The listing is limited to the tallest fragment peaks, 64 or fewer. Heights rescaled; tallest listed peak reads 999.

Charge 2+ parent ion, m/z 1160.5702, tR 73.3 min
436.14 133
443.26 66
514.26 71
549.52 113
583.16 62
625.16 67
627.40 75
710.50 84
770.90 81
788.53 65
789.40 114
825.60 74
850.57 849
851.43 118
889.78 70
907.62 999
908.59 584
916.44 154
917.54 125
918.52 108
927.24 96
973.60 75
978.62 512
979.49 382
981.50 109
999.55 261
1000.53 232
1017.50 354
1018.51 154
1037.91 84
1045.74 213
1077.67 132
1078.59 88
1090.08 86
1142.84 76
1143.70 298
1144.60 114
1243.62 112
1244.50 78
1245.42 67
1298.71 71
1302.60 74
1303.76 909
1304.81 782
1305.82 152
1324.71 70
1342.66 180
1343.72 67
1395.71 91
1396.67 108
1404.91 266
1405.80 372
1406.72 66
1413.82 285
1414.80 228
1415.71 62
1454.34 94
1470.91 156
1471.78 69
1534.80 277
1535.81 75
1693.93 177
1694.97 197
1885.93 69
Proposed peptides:
1) LDVADLC(cam)ETPEVAGPGFINFR: 0.99
Mods: carbamidomethylation on C7
Monoisotopic mass: 2319.1205 Da
Share of listed intensity explained: 70%
Bond coverage: 10 of 20
From protein: Arginine--tRNA ligase (argS, A0A9X5LTM4)
Protein positions: 88-108
Precursor neutral mass: 2319.126 Da
Order not shown by the fragments: L1-D5, C7-E8, P10-E11, P15-F17, N19-R21
Matched peaks:
436.14 → y3
514.26 → b5
549.52 → y4
627.40 → b6
850.57 → y7
851.43 → y7 M+1
907.62 → y8
908.59 → y8 M+1
916.44 → b8
978.62 → y9
979.49 → y9 M+1
999.55 → b9-H2O
1017.50 → b9
1018.51 → b9 M+1
1077.67 → y10
1078.59 → y10 M+1
1243.62 → b11
1244.50 → b11 M+1
1303.76 → y12
1304.81 → y12 M+1
1324.71 → b12-H2O
1342.66 → b12
1343.72 → b12 M+1
1395.71 → b13-H2O
1404.91 → y13
1413.82 → b13
1414.80 → b13 M+1
1470.91 → b14
1471.78 → b14 M+1
1693.93 → y15
1694.97 → y15 M+1

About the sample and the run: This one is from Cutibacterium granulosum DSM 20700. Digestion protease: trypsin. Mass spectrometer: Orbitrap Fusion Lumos. Fragmentation method: CID. Fragment tolerance: 0.5 m/z.